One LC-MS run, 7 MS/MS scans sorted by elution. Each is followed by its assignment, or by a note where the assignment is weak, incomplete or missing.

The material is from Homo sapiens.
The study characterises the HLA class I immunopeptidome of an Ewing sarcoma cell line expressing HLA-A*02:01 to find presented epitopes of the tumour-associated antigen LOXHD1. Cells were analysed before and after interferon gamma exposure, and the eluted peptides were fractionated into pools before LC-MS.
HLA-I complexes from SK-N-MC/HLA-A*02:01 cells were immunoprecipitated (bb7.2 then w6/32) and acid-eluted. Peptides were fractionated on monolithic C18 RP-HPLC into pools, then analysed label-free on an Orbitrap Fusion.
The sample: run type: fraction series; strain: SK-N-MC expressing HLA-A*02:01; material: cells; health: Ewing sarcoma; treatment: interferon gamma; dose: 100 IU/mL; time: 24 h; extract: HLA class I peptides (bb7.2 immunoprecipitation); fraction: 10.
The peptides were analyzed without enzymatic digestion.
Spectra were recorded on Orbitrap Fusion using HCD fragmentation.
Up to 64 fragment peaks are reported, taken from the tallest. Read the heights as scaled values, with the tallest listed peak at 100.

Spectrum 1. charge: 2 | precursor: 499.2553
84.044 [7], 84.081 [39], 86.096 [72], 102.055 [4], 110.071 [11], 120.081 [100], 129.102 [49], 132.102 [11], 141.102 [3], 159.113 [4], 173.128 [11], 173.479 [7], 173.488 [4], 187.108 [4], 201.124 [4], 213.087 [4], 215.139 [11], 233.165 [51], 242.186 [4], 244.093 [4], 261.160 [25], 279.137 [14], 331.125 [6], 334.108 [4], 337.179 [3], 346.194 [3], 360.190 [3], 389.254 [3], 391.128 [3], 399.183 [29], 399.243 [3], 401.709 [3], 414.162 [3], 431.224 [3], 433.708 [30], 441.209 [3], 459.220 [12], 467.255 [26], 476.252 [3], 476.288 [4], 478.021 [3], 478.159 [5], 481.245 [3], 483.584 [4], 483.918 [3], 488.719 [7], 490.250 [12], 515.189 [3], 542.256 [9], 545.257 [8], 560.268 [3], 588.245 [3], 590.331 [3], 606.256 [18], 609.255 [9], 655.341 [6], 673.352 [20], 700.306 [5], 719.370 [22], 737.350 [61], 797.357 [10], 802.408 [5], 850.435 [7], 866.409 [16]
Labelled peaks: 132.102 y1 +L, 279.137 y2 +M(ox), 609.255 y6, 737.350 y7 +K, 850.435 y8 +L, 261.160 b2 +FL, 389.254 b3 +K, 476.288 b4 +S, 590.331 b6 +GG, 719.370 b7 +E, 360.190 b7++, 866.409 b8 +M(ox), 433.708 b8++, 215.139 y2-CH4SO, 545.257 y6-CH4SO, 673.352 y7-CH4SO, 802.408 b8-CH4SO, 233.165 a2, 467.255 precursor-CH4SO++, 490.250 precursor-H2O++, 242.186 internal LK, 244.093 internal GGE, 331.125 internal SGGE, 334.108 internal GEM(ox), 391.128 internal GGEM(ox), 84.044 E-H2O immonium, 84.081 K-NH3 immonium, 86.096 L/I immonium, 102.055 E immonium, 120.081 F immonium
Ranking:
* FLKSGGEM(ox)L: high, 99%
Modifications: oxidation on M8; Calculated mass: 996.4950 Da; Error: +1.0 ppm; Species: Homo sapiens

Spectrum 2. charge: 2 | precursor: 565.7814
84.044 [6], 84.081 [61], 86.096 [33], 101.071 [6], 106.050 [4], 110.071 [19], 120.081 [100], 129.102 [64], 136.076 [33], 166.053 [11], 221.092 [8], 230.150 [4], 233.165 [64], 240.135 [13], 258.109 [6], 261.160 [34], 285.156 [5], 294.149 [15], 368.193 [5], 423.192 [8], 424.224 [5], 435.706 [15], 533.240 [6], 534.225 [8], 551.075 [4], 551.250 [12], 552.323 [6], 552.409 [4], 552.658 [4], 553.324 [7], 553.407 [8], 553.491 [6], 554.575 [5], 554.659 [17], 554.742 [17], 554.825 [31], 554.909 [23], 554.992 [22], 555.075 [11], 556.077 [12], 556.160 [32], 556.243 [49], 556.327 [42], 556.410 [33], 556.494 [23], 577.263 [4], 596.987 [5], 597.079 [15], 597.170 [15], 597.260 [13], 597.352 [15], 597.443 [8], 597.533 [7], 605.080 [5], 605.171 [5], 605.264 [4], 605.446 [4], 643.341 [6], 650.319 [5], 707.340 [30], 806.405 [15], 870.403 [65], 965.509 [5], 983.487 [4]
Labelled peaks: 166.053 y1 +M(ox), 294.149 y2 +K, 423.192 y3 +E, 551.250 y4 +Q, 650.319 y5 +V, 707.340 y6 +G, 870.403 y7 +Y, 435.706 y7++, 983.487 y8 +L, 261.160 b2 +FL, 424.224 b3 +Y, 965.509 b8, 230.150 y2-CH4SO, 533.240 y4-H2O, 534.225 y4-NH3, 643.341 y6-CH4SO, 806.405 y7-CH4SO, 233.165 a2, 285.156 internal GVQ, 84.044 E-H2O immonium, 84.081 K-NH3 immonium, 86.096 L/I immonium, 101.071 Q immonium, 120.081 F immonium, 136.076 Y immonium
Ranking:
* FLYGVQEKM(ox): high, 99%
Modifications: oxidation on M9; Calculated mass: 1129.5478 Da; Error: +0.4 ppm; Species: Homo sapiens

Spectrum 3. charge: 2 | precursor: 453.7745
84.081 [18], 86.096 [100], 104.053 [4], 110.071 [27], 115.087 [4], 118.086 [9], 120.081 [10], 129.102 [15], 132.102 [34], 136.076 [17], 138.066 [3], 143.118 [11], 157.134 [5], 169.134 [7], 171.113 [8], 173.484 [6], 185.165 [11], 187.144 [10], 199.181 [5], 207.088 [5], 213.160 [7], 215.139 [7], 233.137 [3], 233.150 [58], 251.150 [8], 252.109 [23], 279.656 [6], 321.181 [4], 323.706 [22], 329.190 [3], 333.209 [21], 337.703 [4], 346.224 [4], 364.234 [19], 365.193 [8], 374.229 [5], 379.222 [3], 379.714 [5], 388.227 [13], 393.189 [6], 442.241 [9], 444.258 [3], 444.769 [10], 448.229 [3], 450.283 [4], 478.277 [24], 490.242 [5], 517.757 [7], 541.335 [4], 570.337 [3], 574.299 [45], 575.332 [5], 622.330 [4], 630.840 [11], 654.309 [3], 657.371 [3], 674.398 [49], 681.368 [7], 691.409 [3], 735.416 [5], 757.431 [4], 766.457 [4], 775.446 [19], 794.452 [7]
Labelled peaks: 132.102 y1 +L, 233.150 y2 +T, 364.234 b3 +ILH, 478.277 b4 +N, 575.332 b5 +P, 674.398 b6 +V, 337.703 b6++, 775.446 b7 +T, 388.227 b7++, 215.139 y2-H2O, 346.224 b3-H2O, 279.656 b5-NH3++, 657.371 b6-NH3, 329.190 b6-NH3++, 757.431 b7-H2O, 379.222 b7-H2O++, 379.714 b7-NH3++, 199.181 a2, 450.283 a4, 444.769 precursor-H2O++, 251.150 internal LH, 252.109 internal HN, 365.193 internal LHN, 448.229 internal HNPV, 86.096 L/I immonium, 110.071 H immonium
Ranking:
* ILHNPVTL: fairly high, 90%
Modifications: none; Calculated mass: 905.5335 Da; Error: +1.1 ppm; Species: Homo sapiens

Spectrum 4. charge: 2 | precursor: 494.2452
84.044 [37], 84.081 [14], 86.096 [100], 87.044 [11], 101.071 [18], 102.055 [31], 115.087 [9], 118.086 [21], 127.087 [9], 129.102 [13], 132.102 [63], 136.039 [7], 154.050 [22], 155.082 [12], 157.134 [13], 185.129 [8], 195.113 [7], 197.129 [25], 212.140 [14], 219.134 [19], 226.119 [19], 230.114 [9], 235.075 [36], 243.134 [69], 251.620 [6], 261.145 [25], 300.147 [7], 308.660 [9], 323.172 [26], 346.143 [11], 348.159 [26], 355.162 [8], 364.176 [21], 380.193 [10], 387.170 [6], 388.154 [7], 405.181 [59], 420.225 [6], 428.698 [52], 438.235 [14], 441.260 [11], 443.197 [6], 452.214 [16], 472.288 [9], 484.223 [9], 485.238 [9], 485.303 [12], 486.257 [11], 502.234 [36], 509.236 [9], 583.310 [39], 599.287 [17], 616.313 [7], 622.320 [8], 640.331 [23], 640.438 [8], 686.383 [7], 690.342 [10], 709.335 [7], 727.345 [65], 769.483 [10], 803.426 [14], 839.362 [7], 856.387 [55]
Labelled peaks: 132.102 y1 +L, 261.145 y2 +E, 486.257 y4 +PQ, 583.310 y5 +P, 640.331 y6 +G, 235.075 b2 +SM(ox), 348.159 b3 +L, 405.181 b4 +G, 502.234 b5 +P, 599.287 b6 +P, 727.345 b7 +Q, 856.387 b8 +E, 243.134 y2-H2O, 622.320 y6-H2O, 387.170 b4-H2O, 438.235 b5-CH4SO, 484.223 b5-H2O, 709.335 b7-H2O, 839.362 b8-NH3, 485.238 precursor-H2O++, 127.087 internal GP-CO, 155.082 internal GP, 195.113 internal PP, 226.119 internal PQ, 323.172 internal PPQ, 355.162 internal PQE, 380.193 internal GPPQ, 452.214 internal PPQE, 84.044 E-H2O immonium, 86.096 L/I immonium, 101.071 Q immonium, 102.055 E immonium
Ranking:
* SM(ox)LGPPQEL: high, 99%
Modifications: oxidation on M2; Calculated mass: 986.4743 Da; Error: +1.6 ppm; Species: Homo sapiens

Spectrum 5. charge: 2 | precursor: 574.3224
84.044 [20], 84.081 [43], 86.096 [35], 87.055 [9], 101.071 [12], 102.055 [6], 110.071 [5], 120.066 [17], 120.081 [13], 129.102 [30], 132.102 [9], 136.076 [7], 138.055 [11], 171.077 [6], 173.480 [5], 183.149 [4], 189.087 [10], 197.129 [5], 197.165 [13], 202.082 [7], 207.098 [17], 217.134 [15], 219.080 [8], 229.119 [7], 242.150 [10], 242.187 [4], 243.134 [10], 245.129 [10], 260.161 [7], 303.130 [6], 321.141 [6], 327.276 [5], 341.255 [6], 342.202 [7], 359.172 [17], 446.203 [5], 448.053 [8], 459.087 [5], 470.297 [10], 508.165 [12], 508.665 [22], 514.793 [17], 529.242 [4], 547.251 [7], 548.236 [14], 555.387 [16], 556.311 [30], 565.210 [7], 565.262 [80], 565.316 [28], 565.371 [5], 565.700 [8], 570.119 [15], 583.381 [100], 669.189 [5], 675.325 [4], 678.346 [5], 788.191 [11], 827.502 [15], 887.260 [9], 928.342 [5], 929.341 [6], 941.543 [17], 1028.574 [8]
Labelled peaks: 120.066 y1 +T, 207.098 y2 +S, 321.141 y3 +N, 565.262 y5 +PF, 678.346 y6 +I, 242.187 b2 +KI, 341.255 b3 +V, 470.297 b4 +E, 583.381 b5 +I, 827.502 b7 +PF, 941.543 b8 +N, 1028.574 b9 +S, 514.793 b9++, 102.055 y1-H2O, 189.087 y2-H2O, 303.130 y3-H2O, 547.251 y5-H2O, 548.236 y5-NH3, 565.371 b5-H2O, 555.387 a5, 565.316 precursor-H2O++, 202.082 internal NS, 217.134 internal PF-CO, 229.119 internal VE, 243.134 internal EI, 245.129 internal PF, 342.202 internal IVE, 359.172 internal PFN, 446.203 internal PFNS, 84.044 E-H2O immonium, 84.081 K-NH3 immonium, 86.096 L/I immonium, 87.055 N immonium, 120.081 F immonium
Ranking:
* KIVEIPFNST: high, 99%
Modifications: none; Calculated mass: 1146.6285 Da; Error: +1.5 ppm; Species: Homo sapiens

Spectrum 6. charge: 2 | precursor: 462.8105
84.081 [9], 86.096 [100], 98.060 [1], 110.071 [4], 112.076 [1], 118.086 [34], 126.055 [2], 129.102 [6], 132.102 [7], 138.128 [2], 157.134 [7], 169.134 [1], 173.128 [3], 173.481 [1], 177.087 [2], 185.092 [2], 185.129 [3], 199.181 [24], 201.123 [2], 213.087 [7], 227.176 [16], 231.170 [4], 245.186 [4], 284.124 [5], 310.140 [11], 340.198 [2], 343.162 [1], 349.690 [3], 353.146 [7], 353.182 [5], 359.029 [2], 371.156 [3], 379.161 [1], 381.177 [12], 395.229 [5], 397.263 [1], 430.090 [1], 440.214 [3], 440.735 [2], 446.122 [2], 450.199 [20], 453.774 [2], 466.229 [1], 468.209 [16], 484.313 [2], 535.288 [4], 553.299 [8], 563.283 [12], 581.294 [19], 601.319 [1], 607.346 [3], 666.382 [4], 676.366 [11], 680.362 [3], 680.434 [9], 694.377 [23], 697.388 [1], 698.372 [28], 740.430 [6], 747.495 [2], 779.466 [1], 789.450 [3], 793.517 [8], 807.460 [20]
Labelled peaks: 132.102 y1 +L, 245.186 y2 +L, 484.313 b4, 680.434 b6 +PV, 793.517 b7 +L, 397.263 b7++, 227.176 y2-H2O, 84.081 K-NH3 immonium, 86.096 L/I immonium
Ranking:
* KLLEPVLL: medium, 65%
* KELLPVLI: very low, 10%
* something unlisted: very low, 25%

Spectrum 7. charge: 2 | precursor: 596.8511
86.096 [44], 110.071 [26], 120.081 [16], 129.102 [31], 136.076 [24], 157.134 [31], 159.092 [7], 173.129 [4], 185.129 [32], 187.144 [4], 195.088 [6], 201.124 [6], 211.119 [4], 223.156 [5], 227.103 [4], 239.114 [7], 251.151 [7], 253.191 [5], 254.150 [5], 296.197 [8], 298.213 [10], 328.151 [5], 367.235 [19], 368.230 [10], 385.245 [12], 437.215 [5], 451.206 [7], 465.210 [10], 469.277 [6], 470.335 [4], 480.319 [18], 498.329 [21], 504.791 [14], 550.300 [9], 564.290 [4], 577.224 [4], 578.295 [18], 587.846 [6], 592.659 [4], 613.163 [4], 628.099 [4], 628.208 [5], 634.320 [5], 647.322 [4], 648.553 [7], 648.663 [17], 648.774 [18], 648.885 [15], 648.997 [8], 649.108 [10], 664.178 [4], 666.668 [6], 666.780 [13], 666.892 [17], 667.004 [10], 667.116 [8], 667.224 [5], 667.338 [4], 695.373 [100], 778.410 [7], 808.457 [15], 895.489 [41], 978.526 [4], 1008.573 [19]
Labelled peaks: 368.230 y3 +HLV, 469.277 y4 +T, 695.373 y6 +PE, 808.457 y7 +L, 895.489 y8 +S, 1008.573 y9 +L, 504.791 y9++, 185.129 b2 +AL, 298.213 b3 +L, 385.245 b4 +S, 498.329 b5 +L, 367.235 b4-H2O, 480.319 b5-H2O, 157.134 a2, 470.335 a5, 587.846 precursor-H2O++, 173.129 internal LS-CO, 201.124 internal LS, 211.119 internal TH-CO, 223.156 internal HL-CO, 227.103 internal PE, 239.114 internal TH, 251.151 internal HL, 328.151 internal PET, 465.210 internal PETH, 578.295 internal PETHL, 86.096 L/I immonium, 110.071 H immonium
Ranking:
* ALLSLPETHLV: high, 99%
Modifications: none; Calculated mass: 1191.6863 Da; Error: +1.1 ppm; Species: Homo sapiens